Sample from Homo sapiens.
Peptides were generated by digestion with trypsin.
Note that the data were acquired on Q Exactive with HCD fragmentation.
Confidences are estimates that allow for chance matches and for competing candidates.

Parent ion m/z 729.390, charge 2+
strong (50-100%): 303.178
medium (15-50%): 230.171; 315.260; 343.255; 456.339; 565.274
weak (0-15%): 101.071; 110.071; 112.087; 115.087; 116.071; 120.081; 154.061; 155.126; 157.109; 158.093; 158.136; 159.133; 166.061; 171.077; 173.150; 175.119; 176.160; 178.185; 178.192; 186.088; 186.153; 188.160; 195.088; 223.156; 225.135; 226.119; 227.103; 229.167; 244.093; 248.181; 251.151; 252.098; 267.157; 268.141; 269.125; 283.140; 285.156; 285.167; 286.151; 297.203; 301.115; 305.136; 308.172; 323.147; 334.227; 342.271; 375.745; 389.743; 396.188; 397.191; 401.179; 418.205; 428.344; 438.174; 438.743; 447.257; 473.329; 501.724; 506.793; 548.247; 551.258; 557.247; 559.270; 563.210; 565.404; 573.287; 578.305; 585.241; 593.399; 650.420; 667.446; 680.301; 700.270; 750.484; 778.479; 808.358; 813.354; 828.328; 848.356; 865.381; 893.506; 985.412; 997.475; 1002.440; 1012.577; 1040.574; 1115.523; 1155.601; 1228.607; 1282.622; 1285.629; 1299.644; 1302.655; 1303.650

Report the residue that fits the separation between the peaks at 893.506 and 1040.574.
The separation is 147.068, consistent with phenylalanine (F) at residue mass 147.068.

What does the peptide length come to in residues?
10 amino acid residues.

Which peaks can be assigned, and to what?
303.178: y2, 230.171: tag ion, 343.255: b1, 456.339: b2, 315.260: a1, 565.274: y4, 1115.523: y9, 1002.440: y8, 175.119: y1, 593.399: b3, 865.381: y7, 1155.601: b8, 286.151: y2-NH3, 447.257: b6++, 893.506: b6, 110.071: immonium H, 565.404: a3, 285.167: y2-H2O, 438.174: int HGQD, 578.305: b8++, 251.151: int IH, 428.344: a2, 650.420: b4, 389.743: b5++, 778.479: b5, 158.093: y1-NH3, 195.088: int HG, 186.088: int GQ, 501.724: y8++, 1040.574: b7, 301.115: int GQD, 680.301: y5, 244.093: int QD, 120.081: immonium F, 808.358: y6, 985.412: y8-NH3, 323.147: int HGQ, 401.179: y3-NH3, 418.205: y3, 848.356: y7-NH3, 548.247: y4-NH3, 157.109: y1-H2O, 101.071: immonium Q, 223.156: int IH-CO, 112.087: immonium R-NH3, 308.172: int IHG, 750.484: a5, 1012.577: a7, 438.743: b6-NH3++

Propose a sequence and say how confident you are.
(tmt)-IIHGQDFDQR (secure, 99%)

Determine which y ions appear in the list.
y1, y2, y3, y4, y5, y6, y7, y8 and y9.

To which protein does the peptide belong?
Guanine nucleotide-binding protein subunit alpha-13 (GNA13, Q14344), residues 70 to 79.